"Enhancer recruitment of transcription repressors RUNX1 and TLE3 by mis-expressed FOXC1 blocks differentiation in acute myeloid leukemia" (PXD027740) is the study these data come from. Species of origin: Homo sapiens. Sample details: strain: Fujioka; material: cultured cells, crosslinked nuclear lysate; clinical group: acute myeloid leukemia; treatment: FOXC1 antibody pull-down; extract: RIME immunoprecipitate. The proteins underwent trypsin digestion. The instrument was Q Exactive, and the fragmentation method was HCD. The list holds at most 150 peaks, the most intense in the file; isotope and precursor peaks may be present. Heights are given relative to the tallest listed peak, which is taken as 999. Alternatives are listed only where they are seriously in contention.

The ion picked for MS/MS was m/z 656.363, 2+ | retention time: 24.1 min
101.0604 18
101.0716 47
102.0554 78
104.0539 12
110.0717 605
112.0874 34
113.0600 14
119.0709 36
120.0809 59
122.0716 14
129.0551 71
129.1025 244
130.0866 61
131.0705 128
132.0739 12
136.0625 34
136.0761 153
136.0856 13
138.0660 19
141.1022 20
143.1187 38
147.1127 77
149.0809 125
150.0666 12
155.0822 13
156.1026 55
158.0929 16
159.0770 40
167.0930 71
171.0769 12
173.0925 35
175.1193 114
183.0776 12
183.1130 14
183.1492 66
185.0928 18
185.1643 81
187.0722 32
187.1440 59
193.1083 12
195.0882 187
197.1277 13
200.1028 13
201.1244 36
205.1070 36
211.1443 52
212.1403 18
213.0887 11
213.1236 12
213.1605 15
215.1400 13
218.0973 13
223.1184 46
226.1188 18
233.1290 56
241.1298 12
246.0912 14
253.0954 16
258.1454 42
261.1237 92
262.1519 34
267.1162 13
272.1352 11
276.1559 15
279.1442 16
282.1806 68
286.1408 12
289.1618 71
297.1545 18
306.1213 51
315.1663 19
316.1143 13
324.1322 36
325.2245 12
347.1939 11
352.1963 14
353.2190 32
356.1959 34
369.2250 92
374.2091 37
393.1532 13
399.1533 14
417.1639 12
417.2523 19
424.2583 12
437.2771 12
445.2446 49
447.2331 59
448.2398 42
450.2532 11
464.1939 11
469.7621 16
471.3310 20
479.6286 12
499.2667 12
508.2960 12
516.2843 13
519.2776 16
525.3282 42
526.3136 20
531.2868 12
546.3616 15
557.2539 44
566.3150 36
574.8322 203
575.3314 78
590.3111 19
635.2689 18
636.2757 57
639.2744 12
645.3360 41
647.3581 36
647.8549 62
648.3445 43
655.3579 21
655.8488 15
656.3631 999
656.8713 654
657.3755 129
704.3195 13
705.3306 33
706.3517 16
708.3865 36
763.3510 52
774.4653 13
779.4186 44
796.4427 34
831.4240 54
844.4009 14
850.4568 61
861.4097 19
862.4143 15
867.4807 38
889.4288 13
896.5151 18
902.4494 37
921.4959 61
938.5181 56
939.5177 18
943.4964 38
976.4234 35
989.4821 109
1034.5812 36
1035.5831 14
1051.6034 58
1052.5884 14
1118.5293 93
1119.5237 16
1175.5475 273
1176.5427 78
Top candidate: YPLAAAAERPPR (prob. 0.99)
Mods: none
Theoretical neutral mass: 1310.7095 Da
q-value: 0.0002
Ions assigned:
102.0554  immonium E
112.0874  immonium R-NH3
136.0761  immonium Y
158.0929  y1-NH3
175.1193  y1
233.1290  a2
261.1237  b2
282.1806  internal PLA
352.1963  y3-NH3
353.2190  internal PLAA
356.1959  b3-H2O
369.2250  y3
374.2091  b3
417.2523  a4
424.2583  internal PLAAA
445.2446  b4
469.7621  y9^2
508.2960  y4-NH3
516.2843  b5
525.3282  y4
566.3150  y11-NH3^2
574.8322  y11^2
575.3314  y11^2+i
647.3581  p-H2O^2
647.8549  p-NH3^2
656.3631  p^2
708.3865  y6-NH3
779.4186  y7-NH3
796.4427  y7
850.4568  y8-NH3
867.4807  y8
921.4959  y9-NH3
938.5181  y9
939.5177  y9+i
943.4964  b9
1034.5812  y10-NH3
1035.5831  y10-NH3+i
1051.6034  y10
Likely co-fragmented peptide: HGESAWNLENR, charge 2, m/z 656.81; its peaks: b2 195.0882, y2 289.1618, b3 324.1322, y4 531.2868, y5 645.3360, y7 902.4494, y8 989.4821, y9 1118.5293, y10 1175.5475